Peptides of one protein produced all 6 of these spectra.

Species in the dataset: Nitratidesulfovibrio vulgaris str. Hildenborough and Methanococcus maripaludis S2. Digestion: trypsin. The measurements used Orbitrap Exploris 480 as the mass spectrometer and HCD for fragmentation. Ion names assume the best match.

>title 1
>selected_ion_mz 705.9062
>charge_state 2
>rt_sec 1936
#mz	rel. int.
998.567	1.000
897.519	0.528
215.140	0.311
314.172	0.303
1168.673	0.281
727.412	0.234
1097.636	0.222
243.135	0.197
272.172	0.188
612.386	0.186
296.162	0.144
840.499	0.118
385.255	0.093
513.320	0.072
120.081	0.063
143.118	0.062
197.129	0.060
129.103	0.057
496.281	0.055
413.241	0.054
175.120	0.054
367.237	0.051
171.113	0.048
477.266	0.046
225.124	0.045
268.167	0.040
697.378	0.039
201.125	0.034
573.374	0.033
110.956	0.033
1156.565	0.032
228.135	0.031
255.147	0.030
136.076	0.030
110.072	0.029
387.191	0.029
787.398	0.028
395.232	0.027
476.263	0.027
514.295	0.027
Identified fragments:
175.120: y1
272.172: y2
385.255: y3
513.320: y4
612.386: y5
727.412: y6
840.499: y7
897.519: y8
998.567: y9
1097.636: y10
1168.673: y11
243.135: b2
314.172: b3
413.241: b4
255.147: y2-NH3
225.124: b2-H2O
296.162: b3-H2O
395.232: b4-H2O
496.281: b5-H2O
215.140: a2
143.118: int AV-CO
171.113: int AV
201.125: int VT
228.135: int VQ
387.191: int TGLD
Call: EIAVTGLDVQIPR (very high)

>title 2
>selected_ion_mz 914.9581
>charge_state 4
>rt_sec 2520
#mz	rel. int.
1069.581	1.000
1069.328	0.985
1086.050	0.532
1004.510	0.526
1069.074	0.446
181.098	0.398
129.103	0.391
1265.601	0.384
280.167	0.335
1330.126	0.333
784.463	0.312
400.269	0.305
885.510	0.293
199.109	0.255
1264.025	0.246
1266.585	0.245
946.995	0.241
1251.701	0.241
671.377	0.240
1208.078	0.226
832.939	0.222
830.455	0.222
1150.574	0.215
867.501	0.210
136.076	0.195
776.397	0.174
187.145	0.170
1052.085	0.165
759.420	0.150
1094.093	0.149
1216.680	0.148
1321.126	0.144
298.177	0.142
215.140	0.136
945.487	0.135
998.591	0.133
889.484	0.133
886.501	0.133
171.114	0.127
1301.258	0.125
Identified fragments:
400.269: y3
759.420: y6
830.455: y7
945.487: y8
776.397: y13++
832.939: y14++
889.484: y15++
946.995: y16++
1004.510: y17++
1086.050: y18++
1150.574: y19++
1208.078: y20++
1265.601: y21++
1330.126: y22++
671.377: b7
784.463: b8
885.510: b9
998.591: b10
867.501: b9-H2O
171.114: int AV
187.145: int IT-CO
215.140: int IT
136.076: immonium Y
Call: AKTAVEAITIEDDEYDDLLESVYKDAPFDKPR (very high)

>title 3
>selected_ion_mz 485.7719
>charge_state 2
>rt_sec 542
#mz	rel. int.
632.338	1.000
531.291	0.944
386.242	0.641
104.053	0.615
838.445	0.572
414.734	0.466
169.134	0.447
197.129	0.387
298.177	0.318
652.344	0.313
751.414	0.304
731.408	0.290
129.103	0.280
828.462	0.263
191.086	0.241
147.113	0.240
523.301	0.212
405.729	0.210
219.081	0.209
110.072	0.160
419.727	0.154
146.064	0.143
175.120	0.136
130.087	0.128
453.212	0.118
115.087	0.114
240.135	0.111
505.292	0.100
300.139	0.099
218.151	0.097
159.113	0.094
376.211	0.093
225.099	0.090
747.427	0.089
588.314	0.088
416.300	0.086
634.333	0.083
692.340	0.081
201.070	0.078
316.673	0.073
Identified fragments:
175.120: y1
531.291: y5
632.338: y6
316.673: y6++
731.408: y7
828.462: y8
414.734: y8++
240.135: b3
405.729: y8-H2O++
115.087: a2
298.177: int PVT
Call: AAPVTPATSR (very high)

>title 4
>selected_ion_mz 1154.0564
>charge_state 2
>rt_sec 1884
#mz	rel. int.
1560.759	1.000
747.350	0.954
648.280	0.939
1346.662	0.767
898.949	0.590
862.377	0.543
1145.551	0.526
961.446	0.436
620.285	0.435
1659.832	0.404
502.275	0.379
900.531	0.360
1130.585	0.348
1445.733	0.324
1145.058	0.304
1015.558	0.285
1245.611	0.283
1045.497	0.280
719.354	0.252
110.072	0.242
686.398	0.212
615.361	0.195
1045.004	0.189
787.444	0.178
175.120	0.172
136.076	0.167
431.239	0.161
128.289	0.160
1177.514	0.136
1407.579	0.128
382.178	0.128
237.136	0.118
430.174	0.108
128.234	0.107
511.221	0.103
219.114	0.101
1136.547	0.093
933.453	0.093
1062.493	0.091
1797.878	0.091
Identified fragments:
175.120: y1
431.239: y3
502.275: y4
615.361: y5
686.398: y6
787.444: y7
900.531: y8
1015.558: y9
1130.585: y10
1245.611: y11
1346.662: y12
1445.733: y13
1560.759: y14
1659.832: y15
898.949: y16++
1045.004: y18++
219.114: b2
382.178: b3
511.221: b4
648.280: b5
747.350: b6
862.377: b7
961.446: b8
1062.493: b9
1177.514: b10
1407.579: b12
620.285: a5
719.354: a6
933.453: a8
1145.058: parent-H2O++
1145.551: parent-NH3++
237.136: int HV
430.174: int YEH
110.072: immonium H
136.076: immonium Y
1045.497: y18++ iso1
Call: AFYEHVDVTDDDLTALAQQR (very high)

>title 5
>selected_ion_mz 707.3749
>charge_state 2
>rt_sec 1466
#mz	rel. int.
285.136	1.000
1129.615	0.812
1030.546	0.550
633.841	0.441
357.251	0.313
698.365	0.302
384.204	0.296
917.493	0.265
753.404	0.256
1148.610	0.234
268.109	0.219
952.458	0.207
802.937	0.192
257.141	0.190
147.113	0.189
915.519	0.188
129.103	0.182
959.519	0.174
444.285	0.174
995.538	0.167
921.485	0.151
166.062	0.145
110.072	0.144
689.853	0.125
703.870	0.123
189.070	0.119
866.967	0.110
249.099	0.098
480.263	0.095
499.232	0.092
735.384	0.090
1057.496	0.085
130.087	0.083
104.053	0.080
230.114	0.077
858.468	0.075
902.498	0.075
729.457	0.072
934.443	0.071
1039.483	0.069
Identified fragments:
147.113: y1
357.251: y3
444.285: y4
729.457: y7
915.519: y9
1030.546: y10
1129.615: y11
633.841: y12++
285.136: b2
384.204: b3
499.232: b4
1057.496: b10
129.103: y1-H2O
130.087: y1-NH3
952.458: b9-H2O
1039.483: b10-H2O
257.141: a2
698.365: parent-H2O++
110.072: immonium H
Call: FHVDGEATLSPLK (very high)

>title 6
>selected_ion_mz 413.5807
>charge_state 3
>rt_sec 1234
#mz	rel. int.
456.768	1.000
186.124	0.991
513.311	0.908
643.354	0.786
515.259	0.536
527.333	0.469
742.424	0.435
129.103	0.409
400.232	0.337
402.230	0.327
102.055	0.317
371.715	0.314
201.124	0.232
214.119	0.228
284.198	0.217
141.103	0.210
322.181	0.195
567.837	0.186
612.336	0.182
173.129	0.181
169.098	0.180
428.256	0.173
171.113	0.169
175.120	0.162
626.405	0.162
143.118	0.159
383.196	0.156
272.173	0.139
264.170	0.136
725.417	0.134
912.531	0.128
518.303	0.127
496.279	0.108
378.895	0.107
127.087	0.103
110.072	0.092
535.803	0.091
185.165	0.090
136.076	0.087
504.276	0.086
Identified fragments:
175.120: y1
272.173: y2
400.232: y3
515.259: y4
643.354: y5
322.181: y5++
742.424: y6
371.715: y6++
428.256: y7++
912.531: y8
456.768: y8++
513.311: y9++
214.119: b2
186.124: a2
143.118: int LG-CO
171.113: int LG
284.198: int LGL
Call: NVLGLVKDQPR (very high)

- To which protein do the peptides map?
  DUF748 domain-containing protein (DVU_0961, Q72DG8, Nitratidesulfovibrio vulgaris).

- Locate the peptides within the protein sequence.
  AAPVTPATSR (364-373), EIAVTGLDVQIPR (468-480), FHVDGEATLSPLK (503-515), AKTAVEAITIEDDEYDDLLESVYKDAPFDKPR (1250-1281), NVLGLVKDQPR (1282-1292), AFYEHVDVTDDDLTALAQQR (1298-1317).

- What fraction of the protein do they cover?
  99 of its 1354 residues (7%).